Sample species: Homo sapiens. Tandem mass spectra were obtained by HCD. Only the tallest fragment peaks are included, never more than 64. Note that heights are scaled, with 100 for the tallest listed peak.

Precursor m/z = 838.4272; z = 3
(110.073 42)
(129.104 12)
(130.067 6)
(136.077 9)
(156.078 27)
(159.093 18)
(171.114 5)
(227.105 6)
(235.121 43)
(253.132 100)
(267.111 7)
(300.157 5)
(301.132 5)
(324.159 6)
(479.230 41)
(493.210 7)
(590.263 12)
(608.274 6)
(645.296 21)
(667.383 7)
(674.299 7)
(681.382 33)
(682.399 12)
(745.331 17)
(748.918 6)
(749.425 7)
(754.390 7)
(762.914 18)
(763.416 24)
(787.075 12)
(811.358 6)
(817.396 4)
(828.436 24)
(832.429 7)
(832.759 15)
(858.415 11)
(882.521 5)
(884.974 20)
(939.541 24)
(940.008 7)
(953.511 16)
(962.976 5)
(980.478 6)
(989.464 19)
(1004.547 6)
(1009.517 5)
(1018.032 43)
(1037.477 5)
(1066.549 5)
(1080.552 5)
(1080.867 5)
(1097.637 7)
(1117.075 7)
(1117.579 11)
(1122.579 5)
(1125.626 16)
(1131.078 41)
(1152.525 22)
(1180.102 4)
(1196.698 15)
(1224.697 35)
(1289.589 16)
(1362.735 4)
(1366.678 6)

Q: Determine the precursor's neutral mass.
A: 2512.260 Da, where the mass equals 3 times (m/z − 1.00728).

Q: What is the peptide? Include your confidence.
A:
* RLGVQQSLGWVHYMIHEPEPH (confidence 99%)

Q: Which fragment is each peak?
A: immonium H 110.073; immonium Y 136.077; y1 156.078; immonium W 159.093; internal LG 171.114; internal EP 227.105; y2-H2O 235.121; y2 253.132; internal HE 267.111; internal HY 301.132; internal PEP 324.159; y4 479.230; internal HEPE 493.210; y5-H2O 590.263; y5 608.274; y10²⁺ 645.296; b12²⁺ 681.382; b6 682.399; y6 745.331; b13²⁺ 762.914; b13²⁺ isotope 763.416; b14²⁺ 828.436; parent-H2O³⁺ 832.429; parent-NH3³⁺ 832.759; y7 858.415; b8 882.521; b15²⁺ 884.974; b9 939.541; b16²⁺ 953.511; y16²⁺ 980.478; y8 989.464; b17-NH3²⁺ 1009.517; b17²⁺ 1018.032; b18²⁺ 1066.549; a10 1097.637; b10 1125.626; b19²⁺ 1131.078; y9 1152.525; a11 1196.698; b11 1224.697; y10 1289.589

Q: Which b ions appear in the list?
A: b6, b8, b9, b10, b11, b12, b13, b14, b15, b16, b17, b18 and b19.

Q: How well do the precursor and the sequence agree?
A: Theoretical m/z 838.4217; mass error +6.5 ppm.

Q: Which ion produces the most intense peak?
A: The signal at m/z 253.132 is annotated y2: the last 2 residues (PH), charge 1+.

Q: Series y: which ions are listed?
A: y1, y2, y4, y5, y6, y7, y8, y9, y10 and y16.